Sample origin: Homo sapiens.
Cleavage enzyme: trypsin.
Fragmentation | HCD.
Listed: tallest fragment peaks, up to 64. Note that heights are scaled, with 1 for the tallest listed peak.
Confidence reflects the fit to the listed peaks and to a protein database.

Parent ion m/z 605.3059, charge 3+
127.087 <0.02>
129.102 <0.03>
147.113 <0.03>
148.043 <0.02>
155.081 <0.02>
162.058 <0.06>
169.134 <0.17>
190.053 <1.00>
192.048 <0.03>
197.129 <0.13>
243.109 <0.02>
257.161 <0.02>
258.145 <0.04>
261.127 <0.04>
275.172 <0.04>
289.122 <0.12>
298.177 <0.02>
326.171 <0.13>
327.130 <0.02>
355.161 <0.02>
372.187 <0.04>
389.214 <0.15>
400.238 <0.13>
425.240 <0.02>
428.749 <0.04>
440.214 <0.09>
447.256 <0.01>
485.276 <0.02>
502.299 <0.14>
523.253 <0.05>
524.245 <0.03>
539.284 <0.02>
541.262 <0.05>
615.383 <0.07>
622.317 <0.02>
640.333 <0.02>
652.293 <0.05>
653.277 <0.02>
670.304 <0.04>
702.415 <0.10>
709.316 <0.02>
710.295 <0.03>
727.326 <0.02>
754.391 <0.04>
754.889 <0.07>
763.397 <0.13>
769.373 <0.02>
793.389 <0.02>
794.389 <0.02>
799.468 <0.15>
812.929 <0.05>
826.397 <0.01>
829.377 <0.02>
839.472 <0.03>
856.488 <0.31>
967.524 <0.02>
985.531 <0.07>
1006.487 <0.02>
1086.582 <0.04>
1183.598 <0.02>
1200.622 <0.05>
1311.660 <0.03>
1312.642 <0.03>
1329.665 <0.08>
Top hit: (ac)-M(ox)VPVENTEGPSLLNQK, 99%
Modifications: acetylation on the N-terminus and oxidation on M1; Molecular formula: C77H128N20O28S; Calculated monoisotopic mass: 1812.8928 Da; Matched intensity: 89%; Cleavages seen: 14 of 15; Protein: Solute carrier family 2, facilitated glucose transporter member 12 (SLC2A12, Q8TD20); Position in protein: 1-16; Species: Homo sapiens
Fragment ions:
ion	m/z
int. GP-CO	127.087
y1-H2O	129.102
y1	147.113
int. GP	155.081
a1	162.058
int. VP-CO	169.134
b1	190.053
int. VP	197.129
int. NQ	243.109
y2-H2O	257.161
y2-NH3	258.145
a2	261.127
y2	275.172
b2	289.122
int. PSL	298.177
int. PVE	326.171
y3-NH3	372.187
y3	389.214
y7²⁺	400.238
int. VPVE	425.240
y8²⁺	428.749
int. PVEN	440.214
y4-NH3	485.276
y4	502.299
int. PVENT	541.262
y5	615.383
int. PVENTE	670.304
y6	702.415
y14-H2O²⁺	754.391
y14-NH3²⁺	754.889
y14²⁺	763.397
y7	799.468
y15²⁺	812.929
b7	829.377
y8	856.488
y9-H2O	967.524
y9	985.531
y10	1086.582
y11-NH3	1183.598
y11	1200.622
y12-H2O	1311.660
y12-NH3	1312.642
y12	1329.665